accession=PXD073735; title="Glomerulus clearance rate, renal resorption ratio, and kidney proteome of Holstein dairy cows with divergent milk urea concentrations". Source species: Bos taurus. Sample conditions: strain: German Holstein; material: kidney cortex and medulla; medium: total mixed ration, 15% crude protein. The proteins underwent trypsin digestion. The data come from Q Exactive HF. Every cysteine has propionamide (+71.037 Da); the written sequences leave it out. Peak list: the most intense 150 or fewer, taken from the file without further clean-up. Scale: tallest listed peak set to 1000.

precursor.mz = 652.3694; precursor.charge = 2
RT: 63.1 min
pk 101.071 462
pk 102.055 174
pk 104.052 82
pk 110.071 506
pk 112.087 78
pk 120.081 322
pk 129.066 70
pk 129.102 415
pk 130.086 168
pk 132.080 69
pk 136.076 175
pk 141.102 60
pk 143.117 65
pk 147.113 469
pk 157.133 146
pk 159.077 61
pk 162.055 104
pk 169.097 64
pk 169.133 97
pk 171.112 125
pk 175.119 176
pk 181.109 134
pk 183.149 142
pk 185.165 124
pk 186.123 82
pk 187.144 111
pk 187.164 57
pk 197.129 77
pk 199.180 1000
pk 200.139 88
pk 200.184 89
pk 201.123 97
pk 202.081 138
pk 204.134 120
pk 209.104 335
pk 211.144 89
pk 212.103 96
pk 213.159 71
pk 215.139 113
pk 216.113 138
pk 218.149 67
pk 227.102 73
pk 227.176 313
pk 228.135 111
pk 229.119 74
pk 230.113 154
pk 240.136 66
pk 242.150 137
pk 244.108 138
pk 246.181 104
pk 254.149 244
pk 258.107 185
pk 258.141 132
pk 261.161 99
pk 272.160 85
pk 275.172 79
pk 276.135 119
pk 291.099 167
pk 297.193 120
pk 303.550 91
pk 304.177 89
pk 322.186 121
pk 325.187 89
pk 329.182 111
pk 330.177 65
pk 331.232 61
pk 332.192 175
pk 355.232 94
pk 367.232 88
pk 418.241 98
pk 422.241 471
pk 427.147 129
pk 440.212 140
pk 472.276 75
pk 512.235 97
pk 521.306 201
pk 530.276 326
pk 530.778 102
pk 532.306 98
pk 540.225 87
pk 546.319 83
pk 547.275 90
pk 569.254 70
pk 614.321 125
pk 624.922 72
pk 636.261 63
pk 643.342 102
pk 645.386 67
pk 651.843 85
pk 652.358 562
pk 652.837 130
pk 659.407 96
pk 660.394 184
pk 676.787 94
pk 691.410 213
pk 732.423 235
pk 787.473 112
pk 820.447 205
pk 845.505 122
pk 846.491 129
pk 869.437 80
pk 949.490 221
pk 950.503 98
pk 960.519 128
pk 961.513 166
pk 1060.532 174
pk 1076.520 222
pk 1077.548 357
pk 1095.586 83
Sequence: LLQEEGLVFQK 99%
Modifications: none; Calculated mass: 1302.7184 Da; Explained intensity: 36%; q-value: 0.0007; Protein: CST complex subunit STN1 (STN1, Q08DB2); Residues: 275-285; Organism: Bos taurus; Neutral mass: 1302.724 Da; Residues whose order the peaks leave open: G6-L7
Labelled peaks: 147.113 = y1 | 275.172 = y2 | 422.241 = y3 | 521.306 = y4 | 691.410 = y6 | 820.447 = y7 | 949.490 = y8 | 1077.548 = y9 | 227.176 = b2 | 355.232 = b3 | 129.102 = y1-18 | 130.086 = y1-17 | 258.141 = y2-17 | 1060.532 = y9-17 | 530.276 = y9-18(2+) | 199.180 = a2 | 101.071 = imm. Q | 102.055 = imm. E | 120.081 = imm. F | 200.184 = a2 iso1 | 530.778 = y9-18(2+) iso1